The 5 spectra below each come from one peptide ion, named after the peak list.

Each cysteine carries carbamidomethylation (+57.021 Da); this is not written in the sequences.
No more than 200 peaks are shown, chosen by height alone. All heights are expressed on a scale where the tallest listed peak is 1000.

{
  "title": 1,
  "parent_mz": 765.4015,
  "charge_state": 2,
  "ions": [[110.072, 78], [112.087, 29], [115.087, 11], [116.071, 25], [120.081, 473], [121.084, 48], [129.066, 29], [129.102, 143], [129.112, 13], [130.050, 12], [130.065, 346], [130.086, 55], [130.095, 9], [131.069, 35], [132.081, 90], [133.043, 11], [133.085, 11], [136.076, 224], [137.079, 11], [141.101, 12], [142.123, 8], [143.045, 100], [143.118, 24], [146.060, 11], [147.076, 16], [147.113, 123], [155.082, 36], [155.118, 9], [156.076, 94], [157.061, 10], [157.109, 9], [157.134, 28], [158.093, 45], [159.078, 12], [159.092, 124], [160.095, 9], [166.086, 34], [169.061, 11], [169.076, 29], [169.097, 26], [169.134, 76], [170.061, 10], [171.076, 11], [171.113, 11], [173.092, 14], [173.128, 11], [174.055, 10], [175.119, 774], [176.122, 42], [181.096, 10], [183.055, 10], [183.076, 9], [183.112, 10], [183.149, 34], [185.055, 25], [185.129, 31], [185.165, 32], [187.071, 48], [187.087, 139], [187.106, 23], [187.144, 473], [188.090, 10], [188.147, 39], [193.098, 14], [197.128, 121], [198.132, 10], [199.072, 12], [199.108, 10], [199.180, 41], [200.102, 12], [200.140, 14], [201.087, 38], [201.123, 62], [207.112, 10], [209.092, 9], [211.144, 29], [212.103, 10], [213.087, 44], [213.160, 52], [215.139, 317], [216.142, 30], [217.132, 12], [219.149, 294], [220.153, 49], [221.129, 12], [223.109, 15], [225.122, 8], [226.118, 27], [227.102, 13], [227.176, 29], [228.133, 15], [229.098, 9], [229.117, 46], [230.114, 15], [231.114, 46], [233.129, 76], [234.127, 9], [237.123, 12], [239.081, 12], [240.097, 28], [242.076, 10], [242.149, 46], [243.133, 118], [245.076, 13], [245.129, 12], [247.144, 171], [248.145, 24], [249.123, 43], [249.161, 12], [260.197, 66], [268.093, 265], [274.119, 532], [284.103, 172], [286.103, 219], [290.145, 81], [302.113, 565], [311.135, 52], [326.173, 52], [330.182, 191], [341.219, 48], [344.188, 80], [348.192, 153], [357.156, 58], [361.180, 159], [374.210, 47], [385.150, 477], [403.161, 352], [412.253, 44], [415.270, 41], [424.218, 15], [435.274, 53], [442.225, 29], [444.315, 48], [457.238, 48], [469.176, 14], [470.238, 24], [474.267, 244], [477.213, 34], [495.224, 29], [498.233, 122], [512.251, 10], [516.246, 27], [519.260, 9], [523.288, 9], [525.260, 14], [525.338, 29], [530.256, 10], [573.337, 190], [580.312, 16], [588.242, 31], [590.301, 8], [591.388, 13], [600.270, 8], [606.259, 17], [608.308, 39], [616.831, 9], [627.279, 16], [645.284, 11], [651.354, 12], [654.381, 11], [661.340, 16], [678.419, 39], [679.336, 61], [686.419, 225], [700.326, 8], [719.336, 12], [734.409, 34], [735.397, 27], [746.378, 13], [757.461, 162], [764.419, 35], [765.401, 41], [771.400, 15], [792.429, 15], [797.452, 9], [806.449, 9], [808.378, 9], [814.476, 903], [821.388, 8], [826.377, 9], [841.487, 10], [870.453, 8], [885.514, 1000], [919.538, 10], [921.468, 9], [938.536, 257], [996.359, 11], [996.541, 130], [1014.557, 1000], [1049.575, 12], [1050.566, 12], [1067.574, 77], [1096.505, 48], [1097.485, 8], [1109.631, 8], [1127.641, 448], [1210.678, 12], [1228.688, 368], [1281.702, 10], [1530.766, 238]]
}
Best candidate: DWTLEAGALVLADR
Match confidence: 99%
Precursor error: -0.1 ppm | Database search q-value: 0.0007 | Neutral mass: 1528.788 Da
Identified fragments:
  112.087 imm(R-NH3)
  129.066 int(AG)
  129.112 imm(R)
  157.109 y1-H2O
  157.134 int(AL-CO)
  158.093 y1-NH3
  159.078 int(AD-CO)
  159.092 imm(W)
  160.095 imm(W) M+1
  173.092 int(EA-CO)
  175.119 y1
  176.122 y1 M+1
  183.076 int(EA-H2O)
  185.129 int(AL)
  185.165 int(LV-CO)
  187.071 int(AD)
  187.144 int(TL-CO)
  188.147 int(TL-CO) M+1
  197.128 int(TL-H2O)
  198.132 int(TL-H2O) M+1
  200.102 int(AGA)
  201.087 int(EA)
  213.160 int(LV)
  215.139 int(TL)
  216.142 int(TL) M+1
  225.122 int(LE-H2O)
  242.149 int(GAL)
  243.133 int(LE)
  274.119 a2
  284.103 b2-H2O
  290.145 y2
  302.113 b2
  341.219 int(GALV)
  361.180 y3
  385.150 b3-H2O
  403.161 b3
  457.238 y4-NH3
  474.267 y4
  498.233 b4-H2O
  516.246 b4
  573.337 y5
  627.279 b5-H2O
  645.284 b5
  686.419 y6
  757.461 y7
  765.401 prec^2
  797.452 y8-NH3
  814.476 y8
  826.377 b8-H2O
  885.514 y9
  996.541 y10-H2O
  1014.557 y10
  1109.631 y11-H2O
  1127.641 y11
  1210.678 y12-H2O
  1228.688 y12

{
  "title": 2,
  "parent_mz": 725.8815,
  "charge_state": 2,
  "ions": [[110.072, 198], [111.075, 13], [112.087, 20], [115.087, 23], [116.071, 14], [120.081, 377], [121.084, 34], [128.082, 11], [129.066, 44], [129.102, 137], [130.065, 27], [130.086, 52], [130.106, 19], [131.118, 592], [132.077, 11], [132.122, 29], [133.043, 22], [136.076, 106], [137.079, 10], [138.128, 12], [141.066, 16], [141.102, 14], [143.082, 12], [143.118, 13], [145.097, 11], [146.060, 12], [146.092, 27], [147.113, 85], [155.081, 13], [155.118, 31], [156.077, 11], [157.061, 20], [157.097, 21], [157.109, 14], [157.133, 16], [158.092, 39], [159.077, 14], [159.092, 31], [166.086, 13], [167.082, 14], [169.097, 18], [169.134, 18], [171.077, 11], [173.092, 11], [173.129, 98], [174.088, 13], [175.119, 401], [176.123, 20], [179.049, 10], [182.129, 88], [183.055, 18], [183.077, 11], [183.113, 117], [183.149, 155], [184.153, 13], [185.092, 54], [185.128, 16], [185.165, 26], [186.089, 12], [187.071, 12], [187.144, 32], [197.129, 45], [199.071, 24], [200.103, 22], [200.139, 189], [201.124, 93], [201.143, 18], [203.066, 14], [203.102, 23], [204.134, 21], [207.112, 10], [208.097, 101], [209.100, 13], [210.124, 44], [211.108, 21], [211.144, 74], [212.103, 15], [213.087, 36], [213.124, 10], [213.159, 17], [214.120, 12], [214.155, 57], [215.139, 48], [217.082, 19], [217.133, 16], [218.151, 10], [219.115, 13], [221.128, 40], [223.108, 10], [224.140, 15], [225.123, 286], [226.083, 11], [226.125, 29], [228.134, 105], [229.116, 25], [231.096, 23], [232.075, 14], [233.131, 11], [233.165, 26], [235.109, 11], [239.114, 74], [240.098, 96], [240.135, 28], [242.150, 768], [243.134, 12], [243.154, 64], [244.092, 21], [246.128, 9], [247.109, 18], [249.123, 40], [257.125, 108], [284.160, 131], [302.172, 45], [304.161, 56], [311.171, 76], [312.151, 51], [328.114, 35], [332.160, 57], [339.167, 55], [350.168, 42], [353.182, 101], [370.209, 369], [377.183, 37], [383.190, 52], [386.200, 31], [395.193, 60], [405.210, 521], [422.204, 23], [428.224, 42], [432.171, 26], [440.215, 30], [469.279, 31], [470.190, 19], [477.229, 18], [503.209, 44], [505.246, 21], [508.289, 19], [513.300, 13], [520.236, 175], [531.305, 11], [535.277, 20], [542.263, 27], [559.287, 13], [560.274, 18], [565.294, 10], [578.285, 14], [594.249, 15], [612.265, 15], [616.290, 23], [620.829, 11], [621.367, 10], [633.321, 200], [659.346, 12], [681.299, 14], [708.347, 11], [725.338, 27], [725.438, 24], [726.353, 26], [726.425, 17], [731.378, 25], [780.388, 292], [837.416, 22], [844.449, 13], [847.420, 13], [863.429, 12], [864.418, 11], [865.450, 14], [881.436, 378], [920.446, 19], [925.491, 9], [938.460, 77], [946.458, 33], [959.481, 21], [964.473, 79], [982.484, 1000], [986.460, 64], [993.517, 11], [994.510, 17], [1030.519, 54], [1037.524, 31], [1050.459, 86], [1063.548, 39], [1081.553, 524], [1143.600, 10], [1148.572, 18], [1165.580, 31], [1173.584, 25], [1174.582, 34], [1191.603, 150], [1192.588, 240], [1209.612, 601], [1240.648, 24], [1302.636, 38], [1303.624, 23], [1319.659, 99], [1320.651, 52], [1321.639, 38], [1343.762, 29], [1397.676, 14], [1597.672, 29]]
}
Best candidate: LQQVTTFIDTER
Match confidence: 99%
Precursor error: +1.4 ppm | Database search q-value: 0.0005 | Neutral mass: 1449.748 Da
Identified fragments:
  112.087 imm(R-NH3)
  120.081 imm(F)
  121.084 imm(F) M+1
  157.109 y1-H2O
  158.092 y1-NH3
  173.129 int(VT-CO)
  175.119 y1
  176.123 y1 M+1
  183.113 int(VT-H2O)
  185.092 int(TT-H2O)
  199.071 int(DT-H2O)
  200.139 int(QV-CO)
  201.124 int(VT)
  201.143 int(QV-CO) M+1
  203.102 int(TT)
  213.087 int(TE-H2O)
  214.155 a2
  217.082 int(DT)
  221.128 int(TF-CO)
  224.140 b2-H2O
  225.123 b2-NH3
  226.125 b2-NH3 M+1
  228.134 int(QV)
  229.116 int(ID)
  231.096 int(TE)
  242.150 b2
  243.154 b2 M+1
  249.123 int(TF)
  257.125 int(QQ)
  284.160 int(VTT-H2O)
  302.172 int(VTT)
  304.161 y2
  332.160 int(TTF-H2O)
  350.168 int(TTF)
  353.182 b3-NH3
  370.209 b3
  405.210 y3
  469.279 b4
  503.209 y4-NH3
  520.236 y4
  616.290 y5-NH3
  633.321 y5
  780.388 y6
  863.429 y7-H2O
  864.418 y7-NH3
  881.436 y7
  964.473 y8-H2O
  982.484 y8
  1063.548 y9-H2O
  1081.553 y9
  1191.603 y10-H2O
  1192.588 y10-NH3
  1209.612 y10
  1319.659 y11-H2O
  1320.651 y11-H2O M+1

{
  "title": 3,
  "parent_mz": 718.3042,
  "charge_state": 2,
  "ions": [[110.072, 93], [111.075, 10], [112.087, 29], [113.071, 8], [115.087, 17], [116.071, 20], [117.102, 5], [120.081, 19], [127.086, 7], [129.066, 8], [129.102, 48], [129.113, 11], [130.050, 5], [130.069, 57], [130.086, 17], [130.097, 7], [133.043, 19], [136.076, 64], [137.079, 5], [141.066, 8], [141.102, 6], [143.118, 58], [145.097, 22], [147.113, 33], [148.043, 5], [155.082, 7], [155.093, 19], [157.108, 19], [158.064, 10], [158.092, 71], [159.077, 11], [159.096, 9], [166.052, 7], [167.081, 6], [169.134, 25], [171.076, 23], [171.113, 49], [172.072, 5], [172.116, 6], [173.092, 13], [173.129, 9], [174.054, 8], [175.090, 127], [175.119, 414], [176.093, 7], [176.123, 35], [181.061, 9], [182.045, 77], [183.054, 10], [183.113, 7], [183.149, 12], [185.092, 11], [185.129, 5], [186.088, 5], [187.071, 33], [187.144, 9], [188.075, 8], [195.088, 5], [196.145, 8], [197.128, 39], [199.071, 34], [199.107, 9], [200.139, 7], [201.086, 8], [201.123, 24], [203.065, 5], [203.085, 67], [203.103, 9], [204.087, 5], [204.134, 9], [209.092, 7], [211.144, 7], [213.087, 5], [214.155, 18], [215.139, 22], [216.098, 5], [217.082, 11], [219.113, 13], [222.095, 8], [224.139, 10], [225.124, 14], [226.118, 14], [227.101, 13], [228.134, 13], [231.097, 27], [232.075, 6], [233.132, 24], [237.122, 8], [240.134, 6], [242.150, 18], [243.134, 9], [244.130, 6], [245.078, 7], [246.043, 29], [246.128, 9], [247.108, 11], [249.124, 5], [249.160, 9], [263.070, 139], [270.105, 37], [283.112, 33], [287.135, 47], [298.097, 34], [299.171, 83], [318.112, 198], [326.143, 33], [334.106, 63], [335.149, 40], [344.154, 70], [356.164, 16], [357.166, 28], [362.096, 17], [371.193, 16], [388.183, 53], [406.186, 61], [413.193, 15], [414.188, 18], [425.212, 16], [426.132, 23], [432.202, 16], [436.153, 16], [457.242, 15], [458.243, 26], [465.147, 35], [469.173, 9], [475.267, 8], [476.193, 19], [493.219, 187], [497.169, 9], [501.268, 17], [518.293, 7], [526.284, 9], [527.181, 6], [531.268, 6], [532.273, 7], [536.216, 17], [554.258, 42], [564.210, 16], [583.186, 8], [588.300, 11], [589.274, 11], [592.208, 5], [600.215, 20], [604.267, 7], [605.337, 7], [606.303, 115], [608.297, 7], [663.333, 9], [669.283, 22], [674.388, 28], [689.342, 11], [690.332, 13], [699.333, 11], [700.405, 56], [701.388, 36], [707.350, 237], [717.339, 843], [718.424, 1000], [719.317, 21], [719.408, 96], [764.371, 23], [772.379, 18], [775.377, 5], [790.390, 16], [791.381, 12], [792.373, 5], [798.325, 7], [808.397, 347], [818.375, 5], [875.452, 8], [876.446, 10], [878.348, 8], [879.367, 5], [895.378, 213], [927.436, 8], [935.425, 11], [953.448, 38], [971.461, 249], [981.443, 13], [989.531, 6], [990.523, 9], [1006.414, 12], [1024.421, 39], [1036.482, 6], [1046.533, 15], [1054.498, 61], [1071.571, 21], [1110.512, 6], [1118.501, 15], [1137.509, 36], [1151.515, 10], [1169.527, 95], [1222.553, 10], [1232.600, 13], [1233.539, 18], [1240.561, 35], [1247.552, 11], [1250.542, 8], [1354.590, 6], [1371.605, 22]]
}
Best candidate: MADM[+15.9949]YTTLSACR
Match confidence: 99%
Precursor error: -0.2 ppm | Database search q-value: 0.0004 | Neutral mass: 1434.594 Da
Identified fragments:
  112.087 imm(R-NH3)
  129.113 imm(R)
  133.043 imm(C(cam))
  136.076 imm(Y)
  137.079 imm(Y) M+1
  141.066 int(SA-H2O)
  157.108 y1-H2O
  158.092 y1-NH3
  159.077 int(SA)
  159.096 y1-NH3 M+1
  173.129 int(LS-CO)
  175.090 a2
  175.119 y1
  176.093 a2 M+1
  176.123 y1 M+1
  183.113 int(LS-H2O)
  185.092 int(TT-H2O)
  187.071 int(AD)
  187.144 int(TL-CO)
  188.075 int(AD) M+1
  197.128 int(TL-H2O)
  201.123 int(LS)
  203.085 b2
  203.103 int(TT)
  204.087 b2 M+1
  215.139 int(TL)
  232.075 int(AC)
  263.070 int(DM[+15.9949])
  318.112 b3
  334.106 int(ADM[+15.9949])
  335.149 y2
  406.186 y3
  426.132 int(DM[+15.9949]Y)
  465.147 b4
  476.193 y4-NH3
  493.219 y4
  497.169 int(ADM[+15.9949]Y)
  527.181 int(DM[+15.9949]YT)
  564.210 b5-CH4SO
  589.274 y5-NH3
  606.303 y5
  689.342 y6-H2O
  707.350 y6
  790.390 y7-H2O
  808.397 y7
  953.448 y8-H2O
  971.461 y8
  1054.498 y9-CH4SO
  1118.501 y9
  1169.527 y10-CH4SO
  1240.561 y11-CH4SO

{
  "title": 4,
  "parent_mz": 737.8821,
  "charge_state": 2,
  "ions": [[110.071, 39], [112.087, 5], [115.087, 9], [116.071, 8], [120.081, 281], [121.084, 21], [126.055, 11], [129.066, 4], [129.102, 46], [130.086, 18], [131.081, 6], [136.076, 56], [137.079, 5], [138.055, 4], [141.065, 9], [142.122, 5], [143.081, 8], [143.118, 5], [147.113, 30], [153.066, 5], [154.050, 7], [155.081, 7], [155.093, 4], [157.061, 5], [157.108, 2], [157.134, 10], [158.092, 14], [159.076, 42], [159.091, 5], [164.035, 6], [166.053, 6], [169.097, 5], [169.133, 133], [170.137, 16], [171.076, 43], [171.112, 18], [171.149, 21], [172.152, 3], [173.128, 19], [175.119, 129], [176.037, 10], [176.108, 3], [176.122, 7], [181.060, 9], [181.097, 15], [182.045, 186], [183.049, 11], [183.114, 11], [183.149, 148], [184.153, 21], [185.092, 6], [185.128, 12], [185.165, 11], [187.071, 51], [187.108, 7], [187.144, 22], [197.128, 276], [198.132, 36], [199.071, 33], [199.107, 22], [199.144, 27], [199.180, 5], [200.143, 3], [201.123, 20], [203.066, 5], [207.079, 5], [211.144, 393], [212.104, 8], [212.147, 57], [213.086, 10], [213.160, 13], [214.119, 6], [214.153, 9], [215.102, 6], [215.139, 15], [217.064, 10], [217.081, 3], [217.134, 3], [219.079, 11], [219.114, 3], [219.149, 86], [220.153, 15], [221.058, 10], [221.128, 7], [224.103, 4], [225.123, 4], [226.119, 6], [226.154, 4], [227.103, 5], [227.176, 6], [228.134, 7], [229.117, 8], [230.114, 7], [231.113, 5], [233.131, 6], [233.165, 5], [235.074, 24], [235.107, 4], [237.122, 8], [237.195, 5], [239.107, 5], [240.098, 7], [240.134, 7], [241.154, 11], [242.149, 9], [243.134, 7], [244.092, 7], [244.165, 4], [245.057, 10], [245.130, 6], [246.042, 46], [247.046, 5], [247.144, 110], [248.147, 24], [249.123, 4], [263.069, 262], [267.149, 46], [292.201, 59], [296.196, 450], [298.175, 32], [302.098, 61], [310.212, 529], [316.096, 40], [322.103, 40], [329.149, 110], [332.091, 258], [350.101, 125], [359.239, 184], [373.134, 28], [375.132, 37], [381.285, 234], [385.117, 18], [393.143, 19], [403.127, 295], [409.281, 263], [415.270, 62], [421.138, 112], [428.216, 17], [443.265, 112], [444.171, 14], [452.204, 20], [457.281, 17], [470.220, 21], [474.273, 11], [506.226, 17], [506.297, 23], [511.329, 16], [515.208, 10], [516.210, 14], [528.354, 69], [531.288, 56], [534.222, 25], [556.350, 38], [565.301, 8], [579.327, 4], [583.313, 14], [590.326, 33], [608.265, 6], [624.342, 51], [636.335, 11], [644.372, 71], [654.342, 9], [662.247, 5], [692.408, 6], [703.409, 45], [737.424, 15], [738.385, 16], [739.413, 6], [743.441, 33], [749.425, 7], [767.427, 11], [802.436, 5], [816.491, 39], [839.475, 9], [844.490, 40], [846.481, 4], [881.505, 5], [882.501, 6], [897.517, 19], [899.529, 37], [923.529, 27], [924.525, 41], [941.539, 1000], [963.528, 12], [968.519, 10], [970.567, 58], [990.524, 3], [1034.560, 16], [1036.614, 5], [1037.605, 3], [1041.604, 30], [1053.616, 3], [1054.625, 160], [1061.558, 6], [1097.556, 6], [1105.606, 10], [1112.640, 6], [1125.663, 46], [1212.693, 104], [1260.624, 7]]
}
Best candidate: DM[+15.9949]SALPTVLGDALR
Match confidence: 99%
Precursor error: -0.1 ppm | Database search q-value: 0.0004 | Neutral mass: 1473.750 Da
Identified fragments:
  112.087 imm(R-NH3)
  157.108 y1-H2O
  158.092 y1-NH3
  175.119 y1
  176.122 y1 M+1
  199.071 b2-CH4SO
  235.074 a2
  244.092 int(GDA)
  245.057 b2-H2O
  263.069 b2
  298.175 int(PTV)
  322.103 a3
  332.091 b3-H2O
  350.101 b3
  359.239 y3
  393.143 a4
  403.127 b4-H2O
  421.138 b4
  470.220 b5-CH4SO
  506.226 a5
  516.210 b5-H2O
  531.288 y5
  534.222 b5
  644.372 y6
  743.441 y7
  844.490 y8
  923.529 y9-H2O
  941.539 y9
  1036.614 y10-H2O
  1054.625 y10
  1125.663 y11
  1212.693 y12

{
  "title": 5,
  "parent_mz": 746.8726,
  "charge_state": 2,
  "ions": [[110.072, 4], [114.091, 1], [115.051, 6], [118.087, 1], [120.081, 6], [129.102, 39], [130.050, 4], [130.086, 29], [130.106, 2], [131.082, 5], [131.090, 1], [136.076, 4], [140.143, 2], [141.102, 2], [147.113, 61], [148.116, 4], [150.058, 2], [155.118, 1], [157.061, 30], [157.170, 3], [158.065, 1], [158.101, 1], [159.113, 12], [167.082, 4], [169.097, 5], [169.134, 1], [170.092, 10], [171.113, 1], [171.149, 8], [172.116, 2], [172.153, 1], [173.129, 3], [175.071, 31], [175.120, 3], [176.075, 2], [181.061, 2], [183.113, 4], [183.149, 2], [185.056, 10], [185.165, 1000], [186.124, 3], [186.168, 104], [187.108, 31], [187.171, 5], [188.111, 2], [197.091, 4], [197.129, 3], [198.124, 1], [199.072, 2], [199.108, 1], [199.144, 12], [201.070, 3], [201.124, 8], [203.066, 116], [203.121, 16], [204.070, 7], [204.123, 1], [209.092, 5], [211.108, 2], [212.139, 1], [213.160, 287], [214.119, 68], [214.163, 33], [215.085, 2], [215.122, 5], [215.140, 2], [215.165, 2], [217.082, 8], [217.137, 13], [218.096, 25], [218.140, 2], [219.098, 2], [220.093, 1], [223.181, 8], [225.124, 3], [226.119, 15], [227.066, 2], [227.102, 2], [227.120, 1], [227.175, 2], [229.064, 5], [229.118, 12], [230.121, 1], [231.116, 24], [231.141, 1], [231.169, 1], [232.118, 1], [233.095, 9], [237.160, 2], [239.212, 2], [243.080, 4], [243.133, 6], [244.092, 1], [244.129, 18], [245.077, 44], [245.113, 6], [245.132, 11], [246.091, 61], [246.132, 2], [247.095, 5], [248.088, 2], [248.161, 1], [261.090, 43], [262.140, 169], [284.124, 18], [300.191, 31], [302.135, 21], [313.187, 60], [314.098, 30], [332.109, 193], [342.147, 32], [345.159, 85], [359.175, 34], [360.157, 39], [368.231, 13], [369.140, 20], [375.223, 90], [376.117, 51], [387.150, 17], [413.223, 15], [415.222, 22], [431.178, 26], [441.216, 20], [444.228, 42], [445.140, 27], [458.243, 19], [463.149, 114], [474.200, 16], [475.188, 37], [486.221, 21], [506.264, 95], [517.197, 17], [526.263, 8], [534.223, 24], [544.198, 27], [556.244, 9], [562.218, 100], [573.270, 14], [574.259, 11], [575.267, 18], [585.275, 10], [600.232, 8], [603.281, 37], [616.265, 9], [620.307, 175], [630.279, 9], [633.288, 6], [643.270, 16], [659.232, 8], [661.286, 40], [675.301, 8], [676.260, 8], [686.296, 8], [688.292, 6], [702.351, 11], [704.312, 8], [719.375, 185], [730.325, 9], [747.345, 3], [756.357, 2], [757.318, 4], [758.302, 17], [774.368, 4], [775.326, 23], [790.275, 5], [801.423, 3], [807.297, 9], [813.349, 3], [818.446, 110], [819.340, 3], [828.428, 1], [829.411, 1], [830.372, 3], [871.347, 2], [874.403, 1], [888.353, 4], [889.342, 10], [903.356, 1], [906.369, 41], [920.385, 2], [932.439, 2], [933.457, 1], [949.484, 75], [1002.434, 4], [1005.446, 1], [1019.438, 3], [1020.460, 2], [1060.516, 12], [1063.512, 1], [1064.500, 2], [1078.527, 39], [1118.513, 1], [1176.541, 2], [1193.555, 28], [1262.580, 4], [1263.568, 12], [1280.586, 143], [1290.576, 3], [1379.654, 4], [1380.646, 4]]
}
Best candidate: LVSDEMVVNMIDK
Match confidence: 99%
Precursor error: -0.4 ppm | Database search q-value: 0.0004 | Neutral mass: 1491.731 Da
Identified fragments:
  129.102 y1-H2O
  130.086 y1-NH3
  130.106 y1-H2O M+1
  131.090 y1-NH3 M+1
  147.113 y1
  148.116 y1 M+1
  159.113 int(VS-CO)
  169.097 int(VS-H2O)
  171.149 int(VV-CO)
  172.153 int(VV-CO) M+1
  175.071 int(SD-CO)
  176.075 int(SD-CO) M+1
  185.056 int(SD-H2O)
  185.165 a2
  186.124 int(VN-CO)
  186.168 a2 M+1
  187.108 int(VS)
  187.171 a2 M+2
  188.111 int(VS) M+1
  199.144 int(VV)
  201.124 int(ID-CO)
  203.066 int(SD)
  203.121 int(MV-CO)
  204.070 int(SD) M+1
  204.123 int(MV-CO) M+1
  213.160 b2
  214.119 int(VN)
  214.163 b2 M+1
  215.122 int(VN) M+1
  217.082 int(DE-CO)
  217.137 int(MI-CO)
  218.096 int(NM-CO)
  218.140 int(MI-CO) M+1
  219.098 int(NM-CO) M+1
  227.066 int(DE-H2O)
  229.118 int(ID)
  230.121 int(ID) M+1
  231.116 int(MV)
  232.118 int(MV) M+1
  233.095 int(EM-CO)
  243.080 int(EM-H2O)
  244.129 y2-H2O
  245.077 int(DE)
  245.113 y2-NH3
  245.132 int(MI)
  246.091 int(NM)
  247.095 int(NM) M+1
  261.090 int(EM)
  262.140 y2
  284.124 int(VSD-H2O)
  300.191 b3
  302.135 int(VSD)
  313.187 int(VVN)
  314.098 int(SDE-H2O)
  332.109 int(SDE)
  342.147 int(EMV-H2O)
  345.159 int(VNM)
  359.175 int(NMI)
  360.157 int(EMV)
  375.223 y3
  376.117 int(DEM)
  415.222 b4
  431.178 int(VSDE)
  444.228 int(MVVN)
  458.243 int(VNMI)
  463.149 int(SDEM)
  474.200 int(NMID)
  475.188 int(DEMV)
  506.264 y4
  603.281 y5-NH3
  620.307 y5
  675.301 b6
  702.351 y6-NH3
  719.375 y6
  756.357 b7-H2O
  774.368 b7
  801.423 y7-NH3
  818.446 y7
  949.484 y8
  1060.516 y9-H2O
  1078.527 y9
  1118.513 b10
  1193.555 y10
  1262.580 y11-H2O
  1263.568 y11-NH3
  1280.586 y11
  1379.654 y12
  1380.646 y12 M+1

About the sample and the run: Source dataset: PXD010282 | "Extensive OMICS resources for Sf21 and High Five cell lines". The study covers Spodoptera frugiperda and Trichoplusia ni. The protease here was trypsin. Note that fragments of known charge are reported as if singly charged.